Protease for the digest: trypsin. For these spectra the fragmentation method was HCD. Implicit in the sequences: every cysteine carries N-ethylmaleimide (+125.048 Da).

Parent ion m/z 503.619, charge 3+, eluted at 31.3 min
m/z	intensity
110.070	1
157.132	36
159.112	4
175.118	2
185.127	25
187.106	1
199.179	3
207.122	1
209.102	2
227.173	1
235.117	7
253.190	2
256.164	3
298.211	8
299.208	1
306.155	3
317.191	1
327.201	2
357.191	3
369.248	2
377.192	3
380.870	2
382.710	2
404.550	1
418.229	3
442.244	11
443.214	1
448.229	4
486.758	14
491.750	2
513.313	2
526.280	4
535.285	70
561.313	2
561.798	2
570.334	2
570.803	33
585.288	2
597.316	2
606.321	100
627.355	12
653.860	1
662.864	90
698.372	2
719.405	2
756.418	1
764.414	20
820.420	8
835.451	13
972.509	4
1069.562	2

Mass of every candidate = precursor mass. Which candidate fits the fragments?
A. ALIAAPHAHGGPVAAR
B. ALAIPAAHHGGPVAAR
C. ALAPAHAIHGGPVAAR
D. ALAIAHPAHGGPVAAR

Answer: A, ALIAAPHAHGGPVAAR. b and y ions matched in the spectrum: 20 for A, 15 for B, 12 for C and 17 for D.

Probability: 99%
Annotation: {"110.070": "Imm-H", "157.132": "a2", "175.118": "y1", "185.127": "b2", "199.179": "int. LI-CO", "207.122": "int. PH-CO", "209.102": "int. HA", "227.173": "int. LI", "235.117": "int. PH", "256.164": "int. IAA", "298.211": "b3", "306.155": "int. APH", "317.191": "y3", "369.248": "b4", "377.192": "int. AAPH", "382.710": "y8++", "404.550": "y13+++", "418.229": "y9++", "442.244": "y14+++", "443.214": "int. PHAH", "486.758": "y10++", "513.313": "y5", "535.285": "y11++", "570.334": "y6", "570.803": "y12++", "606.321": "y13++", "627.355": "y7", "662.864": "y14++", "719.405": "y15++", "764.414": "y8", "835.451": "y9", "972.509": "y10", "1069.562": "y11"}